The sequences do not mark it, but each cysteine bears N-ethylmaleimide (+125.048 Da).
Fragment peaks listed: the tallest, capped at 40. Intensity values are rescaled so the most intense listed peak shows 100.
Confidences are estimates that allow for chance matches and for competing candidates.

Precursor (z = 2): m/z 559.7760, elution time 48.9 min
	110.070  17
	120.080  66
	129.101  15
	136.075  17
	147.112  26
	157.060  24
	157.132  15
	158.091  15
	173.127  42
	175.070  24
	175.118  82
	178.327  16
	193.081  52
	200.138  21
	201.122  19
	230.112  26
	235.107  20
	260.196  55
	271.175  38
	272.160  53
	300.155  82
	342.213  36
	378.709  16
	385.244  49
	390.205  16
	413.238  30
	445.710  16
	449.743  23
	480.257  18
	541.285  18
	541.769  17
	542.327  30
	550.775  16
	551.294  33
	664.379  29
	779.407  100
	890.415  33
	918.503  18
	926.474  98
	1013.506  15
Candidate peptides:
  TQIHAIDFSS (very high)
Theoretical neutral mass: 1117.5404 Da
Precursor mass error: -2.6 ppm
Intensity explained: 44%
Cleavages seen: 7 of 9
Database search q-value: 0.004
Peptide ends: one end was not made by the enzyme
Residues whose order the peaks leave open: T1-Q2, I3-H4
Peak labels: 193.081 = y2 | 230.112 = b2 | 480.257 = b4 | 551.294 = b5 | 664.379 = b6 | 779.407 = b7 | 390.205 = b7²⁺ | 926.474 = b8 | 1013.506 = b9 | 175.070 = y2-H2O | 550.775 = parent-H2O²⁺ | 300.155 = AID internal | 110.070 = immonium H | 120.080 = immonium F

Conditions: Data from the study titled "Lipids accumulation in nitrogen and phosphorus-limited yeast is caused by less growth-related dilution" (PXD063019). Species listed for the study: Yarrowia lipolytica and Rhodotorula toruloides. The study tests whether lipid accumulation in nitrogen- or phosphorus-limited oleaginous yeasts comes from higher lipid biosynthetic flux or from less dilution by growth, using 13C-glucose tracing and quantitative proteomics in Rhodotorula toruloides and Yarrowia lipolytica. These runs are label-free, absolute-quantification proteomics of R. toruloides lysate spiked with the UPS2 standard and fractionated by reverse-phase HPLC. The sample: strain: IFO0880; material: cells; method: label-free data-dependent acquisition, Orbitrap Fusion Lumos. The peptides result from digestion with trypsin. Precursor fragmentation: HCD.